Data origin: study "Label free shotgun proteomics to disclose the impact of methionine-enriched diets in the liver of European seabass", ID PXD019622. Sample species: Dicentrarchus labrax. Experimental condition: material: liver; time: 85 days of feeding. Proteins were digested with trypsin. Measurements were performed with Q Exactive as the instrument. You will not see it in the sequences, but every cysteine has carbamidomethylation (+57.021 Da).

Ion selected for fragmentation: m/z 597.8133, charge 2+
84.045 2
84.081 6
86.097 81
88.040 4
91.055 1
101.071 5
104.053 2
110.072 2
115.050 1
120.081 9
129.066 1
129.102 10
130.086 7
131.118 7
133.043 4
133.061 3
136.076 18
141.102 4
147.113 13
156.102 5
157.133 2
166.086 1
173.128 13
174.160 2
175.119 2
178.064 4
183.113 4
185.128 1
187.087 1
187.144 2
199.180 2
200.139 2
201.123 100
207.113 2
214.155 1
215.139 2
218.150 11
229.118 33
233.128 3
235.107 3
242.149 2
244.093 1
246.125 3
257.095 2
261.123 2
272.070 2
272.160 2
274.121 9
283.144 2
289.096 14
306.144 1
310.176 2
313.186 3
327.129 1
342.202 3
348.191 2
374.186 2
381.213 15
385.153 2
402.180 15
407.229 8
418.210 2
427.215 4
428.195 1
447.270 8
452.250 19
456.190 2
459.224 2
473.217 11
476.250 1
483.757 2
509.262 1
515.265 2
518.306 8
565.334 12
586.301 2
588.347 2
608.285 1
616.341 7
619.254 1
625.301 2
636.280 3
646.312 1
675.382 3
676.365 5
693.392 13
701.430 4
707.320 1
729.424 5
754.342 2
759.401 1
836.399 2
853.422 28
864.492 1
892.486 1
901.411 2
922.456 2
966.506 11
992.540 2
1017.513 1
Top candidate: DIICQIAYAK (0.99)
Monoisotopic mass: 1193.6114 Da
Precursor error: +0.5 ppm
Bonds covered: 8 of 9
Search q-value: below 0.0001
Neutral mass: 1193.612 Da
Identified fragments: 201.12 is a2; 86.10 is imm. L/I; 229.12 is b2; 853.42 is y7; 452.25 is y4; 136.08 is imm. Y; 402.18 is int(ICQ); 381.21 is y3; 289.10 is int(CQ); 147.11 is y1; 693.39 is y6; 565.33 is y5; 218.15 is y2; 966.51 is y8; 473.22 is int(CQIA); 129.10 is y1-H2O; 274.12 is int(IC); 130.09 is y1-NH3; 84.08 is imm. K-NH3; 676.37 is y6-NH3; 101.07 is imm. Q; 133.04 is imm. C(cam); 88.04 is a1; 427.22 is y7++; 235.11 is int(AY); 246.13 is int(IC-CO); 342.20 is b3; 313.19 is int(QIA); 242.15 is int(QI); 157.13 is int(IA-CO); 200.14 is y2-H2O; 84.05 is imm. Q-NH3; 483.76 is y8++; 836.40 is y7-NH3; 348.19 is int(IAY); 207.11 is int(AY-CO); 515.27 is int(IICQ); 185.13 is int(IA); 476.25 is int(QIAY); 214.16 is int(QI-CO); 306.14 is int(AYA)